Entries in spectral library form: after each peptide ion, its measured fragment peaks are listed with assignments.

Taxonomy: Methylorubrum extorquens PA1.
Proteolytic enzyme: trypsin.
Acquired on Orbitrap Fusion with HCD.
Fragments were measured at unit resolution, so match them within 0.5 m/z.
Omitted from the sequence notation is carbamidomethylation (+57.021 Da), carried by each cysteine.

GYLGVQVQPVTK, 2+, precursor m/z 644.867
<pre>
129.2 = 9 y1-H2O+
136.1 = 16 Y immonium
157.0 = 8
193.1 = 40 a2+
201.1 = 12
221.1 = 52 b2+
229.1 = 10
248.2 = 21 y2+
289.1 = 10
334.2 = 20 b3+
357.1 = 8
363.1 = 14
388.2 = 8
391.2 = 33 b4+
444.3 = 100 y4+
445.2 = 26 y4+ isotope
462.3 = 23 a5+
490.2 = 11 b5+
535.1 = 15 y10++
554.4 = 15 y5-H2O+
555.3 = 21 y5-NH3+
566.5 = 12
571.1 = 8
572.4 = 25 y5+
573.3 = 8 y5+ isotope
601.3 = 9 b6-NH3+
614.4 = 6
671.5 = 42 y6+
672.4 = 11 y6+ isotope
745.5 = 8
781.6 = 7 y7-H2O+
782.5 = 37 y7-NH3+
783.5 = 8 y7-NH3+ isotope
799.6 = 54 y7+
800.6 = 13 y7+ isotope
898.6 = 14 y8+
899.7 = 7 y8+ isotope
955.6 = 55 y9+
956.6 = 24 y9+ isotope
1068.7 = 11 y10+
</pre>
Confidence: near certain

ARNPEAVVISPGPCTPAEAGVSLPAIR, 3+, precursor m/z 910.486
<pre>
228.0 = 13
298.1 = 13
370.0 = 22 b7++
383.4 = 14
422.1 = 14
426.3 = 18
447.8 = 12
456.3 = 43 y4+
470.1 = 14
475.8 = 12 b9++
568.0 = 12 b11++
645.3 = 14 b13++
656.5 = 25 y6+
657.8 = 12
674.6 = 21
710.5 = 13 a7+
738.5 = 23 b7+
741.4 = 12
755.1 = 12
770.2 = 17 y15++
801.7 = 18
812.5 = 14 y8+
837.7 = 40 b8+
838.5 = 12 b8+ isotope
839.5 = 12
847.2 = 100 y17++
848.0 = 30
875.7 = 13
880.5 = 16
883.7 = 12 y9+
890.7 = 35 y18++
895.3 = 25
950.7 = 33 b9+
1037.6 = 68 b10+ or b21++
1038.7 = 18
1156.8 = 12
1180.8 = 38 y12+
1181.8 = 28 y12+ isotope
1224.7 = 12
1287.6 = 14
</pre>
Confidence: near certain

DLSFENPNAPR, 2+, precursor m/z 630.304
<pre>
120.1 = 20 F immonium
175.2 = 6 y1+
183.1 = 4
201.1 = 89 a2+
207.1 = 25
229.0 = 43 b2+
230.1 = 6
235.0 = 22
244.1 = 7
249.1 = 5
272.2 = 28 y2+
277.3 = 15
283.1 = 4
288.1 = 5 a3+
298.1 = 28 b3-H2O+
316.2 = 21 b3+
325.7 = 5
343.2 = 10 y3+
364.1 = 9
382.0 = 4
391.1 = 7
417.2 = 4
445.1 = 8 b4-H2O+
457.3 = 5 y4+
479.3 = 6
514.1 = 5
554.3 = 100 y5+
555.3 = 15 y5+ isotope
574.3 = 4 b5-H2O+
613.2 = 4
651.3 = 7 y6-NH3+
668.4 = 78 y6+
669.4 = 12 y6+ isotope
779.6 = 8
797.4 = 44 y7+
798.4 = 14 y7+ isotope
944.5 = 24 y8+
945.5 = 10 y8+ isotope
1031.6 = 35 y9+
1032.7 = 15 y9+ isotope
</pre>
Confidence: near certain

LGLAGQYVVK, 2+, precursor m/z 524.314
<pre>
129.2 = 20 y1-H2O+
143.3 = 29 a2+
147.2 = 36 y1+
157.0 = 26
171.1 = 43 b2+
185.3 = 16
197.1 = 21
199.1 = 87
200.1 = 22
227.2 = 24
242.2 = 23
283.0 = 18
284.1 = 46 b3+
301.3 = 77
302.2 = 21
420.3 = 20
439.2 = 39 y8++
448.1 = 18
487.5 = 19
490.6 = 22
508.4 = 19 y4+
516.3 = 18
519.2 = 21
520.0 = 26
547.4 = 17
587.9 = 25
588.9 = 22
632.4 = 24
635.6 = 19
644.5 = 31
693.5 = 100 y6+
694.4 = 18 y6+ isotope
700.8 = 20
739.7 = 17
749.3 = 16
764.5 = 91 y7+
765.5 = 46 y7+ isotope
820.5 = 26
821.6 = 19
934.5 = 64 y9+
</pre>
Confidence: near certain

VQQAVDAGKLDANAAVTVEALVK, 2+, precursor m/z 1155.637
<pre>
129.2 = 35 y1-H2O+
257.1 = 40
282.2 = 35
356.1 = 50 b3+
414.3 = 26
427.2 = 56 b4+
430.2 = 33 y4+
526.3 = 54 b5+
612.4 = 30
641.9 = 30
687.5 = 28
712.5 = 29 b7+
716.4 = 27
727.0 = 32 b15++
768.6 = 28
817.9 = 82
827.3 = 34
876.5 = 36 b18++
892.7 = 30 y18++
929.5 = 38 y9+
976.6 = 25 b20++
978.4 = 41 y20++
983.8 = 27
1005.3 = 100
1033.4 = 27 b21++ or y21-H2O++
1042.4 = 30 y21++
1057.3 = 36
1108.6 = 25 b11-NH3+
1125.8 = 43 b11+
1136.0 = 41
1146.6 = 49 precursor-H2O++
1147.2 = 77
1147.8 = 25
1185.8 = 34 y12+
1413.9 = 43 y14+
1452.8 = 27 b15+
1551.9 = 56 b16+
1599.0 = 43 y16+
1669.9 = 62 y17+
1785.0 = 37 y18+
</pre>
Confidence: near certain